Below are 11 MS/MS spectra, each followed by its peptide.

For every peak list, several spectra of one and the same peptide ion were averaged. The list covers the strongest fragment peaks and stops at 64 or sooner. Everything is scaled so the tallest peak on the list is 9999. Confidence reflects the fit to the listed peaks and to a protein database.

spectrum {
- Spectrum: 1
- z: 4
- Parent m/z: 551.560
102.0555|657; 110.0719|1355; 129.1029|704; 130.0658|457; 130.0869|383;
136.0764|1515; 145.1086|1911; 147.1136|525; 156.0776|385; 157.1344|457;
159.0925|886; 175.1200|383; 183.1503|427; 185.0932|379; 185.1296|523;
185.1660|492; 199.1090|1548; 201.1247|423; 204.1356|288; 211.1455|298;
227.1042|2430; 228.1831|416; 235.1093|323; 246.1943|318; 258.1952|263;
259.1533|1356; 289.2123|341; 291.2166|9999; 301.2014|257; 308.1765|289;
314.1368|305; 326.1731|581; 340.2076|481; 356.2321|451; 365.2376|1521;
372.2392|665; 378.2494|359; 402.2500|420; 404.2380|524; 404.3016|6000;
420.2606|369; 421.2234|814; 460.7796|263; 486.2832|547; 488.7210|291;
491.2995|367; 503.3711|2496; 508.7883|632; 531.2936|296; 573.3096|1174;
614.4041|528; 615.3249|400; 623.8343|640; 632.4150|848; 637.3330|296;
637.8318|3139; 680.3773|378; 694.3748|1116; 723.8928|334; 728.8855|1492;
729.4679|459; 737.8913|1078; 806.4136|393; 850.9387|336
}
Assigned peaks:
m/z 102.0555: imm E
m/z 145.1086: tag ion
m/z 185.0932: int(SP)
m/z 199.1090: int(PE-CO)
m/z 201.1247: int(LS)
m/z 227.1042: int(PE)
m/z 259.1533: b1
m/z 291.2166: y1
m/z 314.1368: int(SPE)
m/z 326.1731: int(PEV)
m/z 356.2321: y5-H2O++
m/z 365.2376: y5++
m/z 372.2392: b2
m/z 402.2500: int(EK[+144.1021])
m/z 404.3016: y2
m/z 486.2832: b3
m/z 503.3711: y3
m/z 508.7883: b6++
m/z 531.2936: int(EEK[+144.1021])
m/z 573.3096: b7++
m/z 614.4041: y4-H2O
m/z 615.3249: b4
m/z 632.4150: y4
m/z 637.8318: b8++
m/z 694.3748: b9++
m/z 728.8855: b10-H2O++
m/z 729.4679: y5
m/z 737.8913: b10++
m/z 850.9387: b12++
Peptide call: [+144.1021]-NINEEK[+144.1021]EELSPEVIK[+144.1021] (99%)

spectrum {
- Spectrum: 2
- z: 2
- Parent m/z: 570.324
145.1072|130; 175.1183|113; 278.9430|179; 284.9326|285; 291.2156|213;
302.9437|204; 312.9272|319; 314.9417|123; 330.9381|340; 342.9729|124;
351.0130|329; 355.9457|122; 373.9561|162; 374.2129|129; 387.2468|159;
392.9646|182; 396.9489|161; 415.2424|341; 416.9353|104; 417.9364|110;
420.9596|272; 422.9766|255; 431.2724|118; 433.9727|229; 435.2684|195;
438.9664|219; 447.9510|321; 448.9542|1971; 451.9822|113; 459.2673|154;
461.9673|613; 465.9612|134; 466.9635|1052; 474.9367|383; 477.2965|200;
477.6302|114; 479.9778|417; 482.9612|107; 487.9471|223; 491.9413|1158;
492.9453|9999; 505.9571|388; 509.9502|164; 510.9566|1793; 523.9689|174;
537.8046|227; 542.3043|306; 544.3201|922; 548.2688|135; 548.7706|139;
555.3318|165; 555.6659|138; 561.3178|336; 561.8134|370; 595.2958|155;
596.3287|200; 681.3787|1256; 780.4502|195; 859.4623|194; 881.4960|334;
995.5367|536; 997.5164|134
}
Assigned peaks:
m/z 145.1072: tag ion
m/z 175.1183: y1
m/z 374.2129: y3
m/z 431.2724: a3
m/z 459.2673: b3
m/z 544.3201: y5
m/z 561.3178: precursor-H2O++
m/z 561.8134: precursor-NH3++
m/z 596.3287: b4
m/z 681.3787: y6
m/z 780.4502: y7
m/z 881.4960: y8
Peptide call: [+144.1021]-NTVHGLAQR (90%)

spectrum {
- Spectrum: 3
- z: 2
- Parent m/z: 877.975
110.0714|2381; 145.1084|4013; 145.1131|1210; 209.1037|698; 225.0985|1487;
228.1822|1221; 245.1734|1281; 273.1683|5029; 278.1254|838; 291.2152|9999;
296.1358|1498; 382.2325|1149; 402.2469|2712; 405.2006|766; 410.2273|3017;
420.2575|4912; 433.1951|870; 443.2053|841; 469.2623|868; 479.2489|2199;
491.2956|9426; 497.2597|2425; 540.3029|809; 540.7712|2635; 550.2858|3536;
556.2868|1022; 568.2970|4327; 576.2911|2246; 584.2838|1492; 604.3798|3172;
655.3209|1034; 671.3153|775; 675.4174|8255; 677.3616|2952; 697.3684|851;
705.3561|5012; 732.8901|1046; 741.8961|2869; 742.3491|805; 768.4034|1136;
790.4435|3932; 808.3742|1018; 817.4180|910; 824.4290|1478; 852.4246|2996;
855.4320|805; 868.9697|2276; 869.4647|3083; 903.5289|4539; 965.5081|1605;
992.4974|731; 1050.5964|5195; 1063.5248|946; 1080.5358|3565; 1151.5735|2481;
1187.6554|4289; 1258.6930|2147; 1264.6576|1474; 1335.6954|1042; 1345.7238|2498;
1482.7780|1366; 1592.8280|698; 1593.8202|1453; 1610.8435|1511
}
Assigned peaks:
m/z 110.0714: imm H
m/z 145.1084: tag ion
m/z 209.1037: int(AH)
m/z 225.0985: int(HS)
m/z 245.1734: a1
m/z 273.1683: b1
m/z 278.1254: int(HSA-H2O)
m/z 291.2152: y1
m/z 296.1358: int(HSA)
m/z 382.2325: a2
m/z 402.2469: y2-H2O
m/z 410.2273: b2
m/z 420.2575: y2
m/z 433.1951: int(HSAH)
m/z 443.2053: int(SAHF)
m/z 469.2623: a3
m/z 479.2489: b3-H2O
m/z 491.2956: y3
m/z 497.2597: b3
m/z 540.3029: a4
m/z 540.7712: b8++
m/z 550.2858: b4-H2O
m/z 568.2970: b4
m/z 576.2911: b9++
m/z 604.3798: y4
m/z 675.4174: y5
m/z 677.3616: a5
m/z 705.3561: b5
m/z 741.8961: y12++
m/z 790.4435: y6
m/z 824.4290: a6
m/z 852.4246: b6
m/z 868.9697: precursor-H2O++
m/z 869.4647: precursor-NH3++
m/z 903.5289: y7
m/z 965.5081: b7
m/z 1050.5964: y8
m/z 1080.5358: b8
m/z 1151.5735: b9
m/z 1187.6554: y9
m/z 1258.6930: y10
m/z 1264.6576: b10
m/z 1335.6954: b11
m/z 1345.7238: y11
m/z 1482.7780: y12
Peptide call: [+144.1021]-QHSAHFLDAIAEK[+144.1021] (99%)

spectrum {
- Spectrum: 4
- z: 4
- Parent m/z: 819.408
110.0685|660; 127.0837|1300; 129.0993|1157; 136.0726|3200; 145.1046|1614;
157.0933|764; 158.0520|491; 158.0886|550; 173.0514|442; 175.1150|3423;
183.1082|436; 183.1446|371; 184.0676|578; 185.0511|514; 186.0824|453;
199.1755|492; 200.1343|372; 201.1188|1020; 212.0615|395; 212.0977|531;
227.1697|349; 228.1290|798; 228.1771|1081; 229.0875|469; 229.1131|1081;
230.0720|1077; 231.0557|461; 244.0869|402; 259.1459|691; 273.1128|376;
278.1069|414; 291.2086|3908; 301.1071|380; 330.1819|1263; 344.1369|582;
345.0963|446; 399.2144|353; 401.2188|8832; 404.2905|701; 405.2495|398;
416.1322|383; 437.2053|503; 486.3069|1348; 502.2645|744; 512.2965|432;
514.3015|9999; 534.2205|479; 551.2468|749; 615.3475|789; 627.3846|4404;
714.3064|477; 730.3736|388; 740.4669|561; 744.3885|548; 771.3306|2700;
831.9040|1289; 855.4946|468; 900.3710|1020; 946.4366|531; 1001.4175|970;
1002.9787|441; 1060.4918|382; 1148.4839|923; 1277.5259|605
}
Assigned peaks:
m/z 136.0726: imm Y
m/z 145.1046: tag ion
m/z 158.0886: y1-NH3
m/z 175.1150: y1
m/z 186.0824: int(NA)
m/z 199.1755: int(II-CO)
m/z 200.1343: int(IN-CO)
m/z 201.1188: int(LD-CO)
m/z 227.1697: int(II)
m/z 228.1290: int(IN)
m/z 229.1131: int(LD)
m/z 230.0720: int(DN)
m/z 231.0557: int(DD)
m/z 259.1459: b1
m/z 273.1128: y2-NH3
m/z 278.1069: int(YN)
m/z 301.1071: int(DNA)
m/z 330.1819: b2
m/z 344.1369: int(LDD)
m/z 345.0963: int(DDN)
m/z 401.2188: b3
m/z 416.1322: int(DDNA)
m/z 437.2053: y3
m/z 486.3069: a4
m/z 502.2645: int(NDK[+144.1021])
m/z 514.3015: b4
m/z 534.2205: y4-NH3
m/z 551.2468: y4
m/z 615.3475: int(INDK[+144.1021])
m/z 627.3846: b5
m/z 714.3064: y5
m/z 740.4669: b6
m/z 771.3306: y6
m/z 831.9040: y12++
m/z 855.4946: b7
m/z 900.3710: y7
m/z 946.4366: y14++
m/z 1001.4175: y8
m/z 1002.9787: y15++
m/z 1060.4918: y16++
m/z 1148.4839: y9
m/z 1277.5259: y10
Peptide call: [+144.1021]-NAAIILDDNADINDK[+144.1021]LEFTEGYNFDR (99%)

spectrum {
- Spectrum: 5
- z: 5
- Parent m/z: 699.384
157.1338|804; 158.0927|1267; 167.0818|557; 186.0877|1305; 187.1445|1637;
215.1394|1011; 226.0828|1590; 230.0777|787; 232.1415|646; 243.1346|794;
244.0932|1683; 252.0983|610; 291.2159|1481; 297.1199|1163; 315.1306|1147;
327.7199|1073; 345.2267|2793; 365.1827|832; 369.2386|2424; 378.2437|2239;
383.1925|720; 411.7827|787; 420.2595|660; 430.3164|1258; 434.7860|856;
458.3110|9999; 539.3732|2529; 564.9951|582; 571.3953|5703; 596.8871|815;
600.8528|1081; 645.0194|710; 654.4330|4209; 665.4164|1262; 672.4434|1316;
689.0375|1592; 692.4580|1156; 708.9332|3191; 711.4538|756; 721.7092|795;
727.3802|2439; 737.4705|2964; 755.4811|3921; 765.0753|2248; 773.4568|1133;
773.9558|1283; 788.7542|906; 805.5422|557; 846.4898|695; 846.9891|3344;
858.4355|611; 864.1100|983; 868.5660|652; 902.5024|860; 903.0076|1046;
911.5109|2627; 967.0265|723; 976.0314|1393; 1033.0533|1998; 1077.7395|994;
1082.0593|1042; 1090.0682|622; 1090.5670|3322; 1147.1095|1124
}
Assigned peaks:
m/z 158.0927: int(NA-CO)
m/z 186.0877: int(NA)
m/z 187.1445: int(IT-CO)
m/z 215.1394: int(IT)
m/z 226.0828: int(EN-H2O)
m/z 230.0777: int(DN)
m/z 232.1415: b1
m/z 243.1346: int(IE)
m/z 244.0932: int(EN)
m/z 291.2159: y1
m/z 297.1199: int(ENA-H2O)
m/z 315.1306: int(ENA)
m/z 345.2267: b2
m/z 420.2595: y2
m/z 430.3164: a3
m/z 458.3110: b3
m/z 539.3732: y5++
m/z 564.9951: y10+++
m/z 571.3953: b4
m/z 596.8871: y6++
m/z 654.4330: b5-H2O
m/z 665.4164: y7++
m/z 672.4434: b5
m/z 689.0375: y13+++
m/z 692.4580: y3
m/z 708.9332: y8++
m/z 727.3802: y14+++
m/z 755.4811: b6-H2O
m/z 765.0753: y15+++
m/z 773.4568: y9++
m/z 773.9558: y9++ isotope
m/z 788.7542: y16+++
m/z 805.5422: y4
m/z 846.9891: y10++
m/z 868.5660: b7-H2O
m/z 902.5024: y11-H2O++
m/z 903.0076: y11-H2O++ isotope
m/z 911.5109: y11++
m/z 967.0265: y12-H2O++
m/z 976.0314: y12++
m/z 1033.0533: y13++
m/z 1077.7395: y5
m/z 1082.0593: y14-NH3++
m/z 1090.5670: y14++
m/z 1147.1095: y15++
Peptide call: [+144.1021]-SILITTIENALDNEEFESHDK[+144.1021]IK[+144.1021]EK[+144.1021] (99%)

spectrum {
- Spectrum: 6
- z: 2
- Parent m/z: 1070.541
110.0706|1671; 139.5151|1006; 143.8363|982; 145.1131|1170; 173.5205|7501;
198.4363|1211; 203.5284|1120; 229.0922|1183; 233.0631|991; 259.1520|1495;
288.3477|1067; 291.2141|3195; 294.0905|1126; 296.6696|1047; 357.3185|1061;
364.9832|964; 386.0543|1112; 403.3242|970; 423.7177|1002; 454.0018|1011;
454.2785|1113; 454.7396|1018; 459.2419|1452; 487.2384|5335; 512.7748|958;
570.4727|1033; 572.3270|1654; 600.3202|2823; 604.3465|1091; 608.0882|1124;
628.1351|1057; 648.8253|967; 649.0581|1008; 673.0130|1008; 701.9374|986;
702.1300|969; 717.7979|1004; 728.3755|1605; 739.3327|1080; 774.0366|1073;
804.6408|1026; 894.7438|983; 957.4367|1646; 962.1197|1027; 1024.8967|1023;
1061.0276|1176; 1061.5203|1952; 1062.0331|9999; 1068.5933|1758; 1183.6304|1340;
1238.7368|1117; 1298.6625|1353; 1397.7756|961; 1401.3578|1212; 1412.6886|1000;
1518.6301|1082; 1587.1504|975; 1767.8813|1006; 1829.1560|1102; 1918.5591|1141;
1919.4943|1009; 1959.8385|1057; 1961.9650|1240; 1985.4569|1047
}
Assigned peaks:
m/z 259.1520: b1
m/z 291.2141: y1
m/z 454.2785: y2
m/z 459.2419: a3
m/z 487.2384: b3
m/z 572.3270: a4
m/z 600.3202: b4
m/z 728.3755: b5
m/z 957.4367: b7
m/z 1061.5203: precursor-H2O++
m/z 1062.0331: precursor-NH3++
m/z 1068.5933: y6
m/z 1183.6304: y7
m/z 1298.6625: y8
m/z 1412.6886: y9
m/z 1767.8813: y12
Peptide call: [+144.1021]-NNNIQNDDNNK[+144.1021]NYK[+144.1021] (99%)

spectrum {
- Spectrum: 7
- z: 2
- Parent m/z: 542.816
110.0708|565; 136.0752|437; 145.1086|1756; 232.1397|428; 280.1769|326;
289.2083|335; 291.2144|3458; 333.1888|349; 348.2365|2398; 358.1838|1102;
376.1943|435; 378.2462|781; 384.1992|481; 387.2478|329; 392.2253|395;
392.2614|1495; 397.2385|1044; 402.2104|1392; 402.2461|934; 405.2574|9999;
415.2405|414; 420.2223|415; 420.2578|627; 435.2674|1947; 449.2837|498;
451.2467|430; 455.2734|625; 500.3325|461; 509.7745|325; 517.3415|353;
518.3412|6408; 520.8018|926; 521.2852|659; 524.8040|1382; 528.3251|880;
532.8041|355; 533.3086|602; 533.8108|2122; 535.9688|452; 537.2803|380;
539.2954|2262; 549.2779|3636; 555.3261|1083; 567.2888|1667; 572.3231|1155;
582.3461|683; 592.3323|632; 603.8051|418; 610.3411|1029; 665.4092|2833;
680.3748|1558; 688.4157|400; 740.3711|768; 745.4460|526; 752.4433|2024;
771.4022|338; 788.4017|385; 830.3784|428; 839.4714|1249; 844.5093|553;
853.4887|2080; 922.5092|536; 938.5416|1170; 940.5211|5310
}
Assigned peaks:
m/z 145.1086: tag ion
m/z 232.1397: b1
m/z 291.2144: y1
m/z 333.1888: b2
m/z 348.2365: y2
m/z 387.2478: y3-H2O
m/z 392.2253: a3
m/z 402.2104: b3-H2O
m/z 405.2574: y3
m/z 420.2223: b3
m/z 500.3325: y4-H2O
m/z 518.3412: y4
m/z 533.8108: precursor-H2O++
m/z 539.2954: a4
m/z 549.2779: b4-H2O
m/z 567.2888: b4
m/z 665.4092: y5
m/z 680.3748: b5
m/z 752.4433: y6
m/z 853.4887: y7
Peptide call: [+144.1021]-STSFIGGK[+144.1021] (99%)

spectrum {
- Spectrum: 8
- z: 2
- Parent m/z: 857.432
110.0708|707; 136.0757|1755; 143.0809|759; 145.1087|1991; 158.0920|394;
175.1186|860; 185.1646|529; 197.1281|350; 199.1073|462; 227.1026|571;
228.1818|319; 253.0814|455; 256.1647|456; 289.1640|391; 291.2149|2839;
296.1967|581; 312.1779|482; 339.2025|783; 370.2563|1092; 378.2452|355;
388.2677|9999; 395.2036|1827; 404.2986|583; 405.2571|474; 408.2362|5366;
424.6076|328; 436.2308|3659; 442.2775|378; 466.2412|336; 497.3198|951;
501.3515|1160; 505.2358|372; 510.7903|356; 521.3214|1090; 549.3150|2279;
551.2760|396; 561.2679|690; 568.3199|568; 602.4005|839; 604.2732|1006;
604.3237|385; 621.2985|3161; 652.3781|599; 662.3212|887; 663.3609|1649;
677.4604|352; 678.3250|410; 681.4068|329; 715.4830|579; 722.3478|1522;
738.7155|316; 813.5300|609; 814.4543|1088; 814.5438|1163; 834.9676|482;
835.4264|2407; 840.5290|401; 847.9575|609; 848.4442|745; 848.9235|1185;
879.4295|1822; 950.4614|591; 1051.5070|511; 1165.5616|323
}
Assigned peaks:
m/z 136.0757: imm Y
m/z 145.1087: tag ion
m/z 158.0920: y1-NH3
m/z 175.1186: y1
m/z 199.1073: int(TP)
m/z 227.1026: int(PE)
m/z 289.1640: b2
m/z 395.2036: y3
m/z 408.2362: a3
m/z 436.2308: b3
m/z 521.3214: a4
m/z 549.3150: b4
m/z 604.2732: y5-NH3
m/z 621.2985: y5
m/z 663.3609: b5
m/z 722.3478: y6
m/z 835.4264: y7
m/z 848.9235: precursor-NH3++
m/z 879.4295: b7
m/z 950.4614: y8
m/z 1051.5070: y9
m/z 1165.5616: y10
Peptide call: [+144.1021]-SGFLNTDITPEYGR (99%)

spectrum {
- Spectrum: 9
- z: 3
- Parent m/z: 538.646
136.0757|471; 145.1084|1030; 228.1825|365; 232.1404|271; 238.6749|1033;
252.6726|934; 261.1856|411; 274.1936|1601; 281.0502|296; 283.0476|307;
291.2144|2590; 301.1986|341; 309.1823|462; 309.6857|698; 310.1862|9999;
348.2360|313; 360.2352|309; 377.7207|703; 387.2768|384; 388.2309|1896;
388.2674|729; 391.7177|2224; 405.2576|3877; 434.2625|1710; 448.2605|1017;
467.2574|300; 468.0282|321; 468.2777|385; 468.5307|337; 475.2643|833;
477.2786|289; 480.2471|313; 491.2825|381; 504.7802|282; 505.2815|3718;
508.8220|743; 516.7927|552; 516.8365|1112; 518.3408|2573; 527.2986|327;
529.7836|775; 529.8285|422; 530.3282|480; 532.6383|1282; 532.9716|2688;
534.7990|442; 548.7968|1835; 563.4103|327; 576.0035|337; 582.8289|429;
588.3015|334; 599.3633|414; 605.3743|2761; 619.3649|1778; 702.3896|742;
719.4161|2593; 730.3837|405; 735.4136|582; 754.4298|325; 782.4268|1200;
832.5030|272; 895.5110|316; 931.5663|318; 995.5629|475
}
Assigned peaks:
m/z 136.0757: imm Y
m/z 145.1084: tag ion
m/z 232.1404: b1
m/z 252.6726: b2++
m/z 291.2144: y1
m/z 310.1862: b3++
m/z 388.2309: y2-NH3
m/z 391.7177: b4++
m/z 405.2576: y2
m/z 448.2605: b5++
m/z 505.2815: b6++
m/z 518.3408: y3
m/z 532.6383: precursor-H2O+++
m/z 532.9716: precursor-NH3+++
m/z 548.7968: b7++
m/z 605.3743: y4
m/z 619.3649: b3
m/z 702.3896: y5-NH3
m/z 719.4161: y5
m/z 754.4298: a4
m/z 782.4268: b4
m/z 832.5030: y6
m/z 895.5110: b5
m/z 995.5629: y7
Peptide call: [+144.1021]-SK[+144.1021]DYINSLNK[+144.1021] (99%)

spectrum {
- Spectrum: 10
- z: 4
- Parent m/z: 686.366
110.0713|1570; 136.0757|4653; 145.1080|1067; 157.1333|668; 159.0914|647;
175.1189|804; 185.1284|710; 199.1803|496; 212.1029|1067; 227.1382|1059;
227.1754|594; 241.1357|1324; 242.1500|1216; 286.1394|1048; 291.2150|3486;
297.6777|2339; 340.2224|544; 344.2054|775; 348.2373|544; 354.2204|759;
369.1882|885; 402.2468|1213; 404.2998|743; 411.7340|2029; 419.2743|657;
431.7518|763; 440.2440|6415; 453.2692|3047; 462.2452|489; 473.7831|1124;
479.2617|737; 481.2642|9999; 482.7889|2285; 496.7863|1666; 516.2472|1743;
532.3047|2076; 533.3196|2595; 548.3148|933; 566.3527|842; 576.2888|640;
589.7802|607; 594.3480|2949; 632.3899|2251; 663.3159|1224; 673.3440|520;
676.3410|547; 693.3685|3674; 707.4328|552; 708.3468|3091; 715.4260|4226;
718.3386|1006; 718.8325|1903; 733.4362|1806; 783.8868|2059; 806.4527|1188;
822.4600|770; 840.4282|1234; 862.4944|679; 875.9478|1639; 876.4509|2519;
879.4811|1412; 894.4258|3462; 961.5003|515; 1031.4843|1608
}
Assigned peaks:
m/z 110.0713: imm H
m/z 145.1080: tag ion
m/z 157.1333: int(LA-CO)
m/z 159.0914: imm W
m/z 185.1284: int(LA)
m/z 199.1803: int(IL-CO)
m/z 227.1754: int(IL)
m/z 241.1357: b3++
m/z 242.1500: int(LQ)
m/z 286.1394: int(LDG)
m/z 291.2150: y1
m/z 297.6777: b4++
m/z 344.2054: b2
m/z 354.2204: b5++
m/z 402.2468: y2-NH3
m/z 411.7340: b6++
m/z 419.2743: y2
m/z 440.2440: b7++
m/z 453.2692: a3
m/z 479.2617: int(HILD)
m/z 481.2642: b3
m/z 496.7863: b8++
m/z 516.2472: y6++
m/z 532.3047: b9++
m/z 548.3148: y3
m/z 566.3527: a4
m/z 589.7802: y7++
m/z 594.3480: b4
m/z 663.3159: y8++
m/z 707.4328: b5
m/z 708.3468: y4
m/z 718.3386: y9-H2O++
m/z 718.8325: y9-NH3++
m/z 783.8868: y10++
m/z 822.4600: b6
m/z 840.4282: y11++
m/z 875.9478: y12++
m/z 876.4509: y12++ isotope
m/z 879.4811: b7
m/z 894.4258: y5
m/z 1031.4843: y6
Peptide call: [+144.1021]-QAHILDGLALLQFFHWC[+57.0215]EQK[+144.1021] (98%)

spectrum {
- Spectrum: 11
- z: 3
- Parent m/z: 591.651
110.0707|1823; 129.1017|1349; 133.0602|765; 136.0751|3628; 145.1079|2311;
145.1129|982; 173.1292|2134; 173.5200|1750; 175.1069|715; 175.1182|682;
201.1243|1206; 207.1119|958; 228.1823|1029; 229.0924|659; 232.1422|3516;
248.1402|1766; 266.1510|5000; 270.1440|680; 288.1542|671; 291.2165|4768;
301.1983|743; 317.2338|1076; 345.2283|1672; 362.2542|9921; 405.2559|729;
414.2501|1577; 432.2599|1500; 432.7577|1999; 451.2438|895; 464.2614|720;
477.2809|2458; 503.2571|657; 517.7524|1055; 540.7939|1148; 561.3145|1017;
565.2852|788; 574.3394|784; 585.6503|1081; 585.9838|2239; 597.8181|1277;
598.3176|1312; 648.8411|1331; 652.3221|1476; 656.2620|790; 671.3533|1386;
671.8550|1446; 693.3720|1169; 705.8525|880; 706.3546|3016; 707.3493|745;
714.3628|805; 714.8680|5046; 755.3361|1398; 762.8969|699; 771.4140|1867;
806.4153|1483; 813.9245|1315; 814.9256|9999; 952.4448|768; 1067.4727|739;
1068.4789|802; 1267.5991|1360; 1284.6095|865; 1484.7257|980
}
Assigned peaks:
m/z 145.1079: tag ion
m/z 173.1292: int(IS-CO)
m/z 201.1243: int(IS)
m/z 232.1422: b1
m/z 291.2165: y1
m/z 317.2338: a2
m/z 345.2283: b2
m/z 362.2542: y2
m/z 414.2501: b3-H2O
m/z 432.2599: b3
m/z 432.7577: y5++
m/z 477.2809: y3
m/z 503.2571: int(K[+144.1021]DD)
m/z 540.7939: y7++
m/z 561.3145: b4-H2O
m/z 585.6503: precursor-H2O+++
m/z 585.9838: precursor-NH3+++
m/z 597.8181: y8++
m/z 598.3176: y8++ isotope
m/z 648.8411: b9++
m/z 671.3533: y9++
m/z 671.8550: y9++ isotope
m/z 693.3720: b5
m/z 706.3546: b10++
m/z 714.8680: y10++
m/z 762.8969: y11-NH3++
m/z 771.4140: y11++
Peptide call: [+144.1021]-SISFNSEK[+144.1021]DDAK[+144.1021] (99%)

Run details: Sample: Plasmodium falciparum. Frag. method: HCD.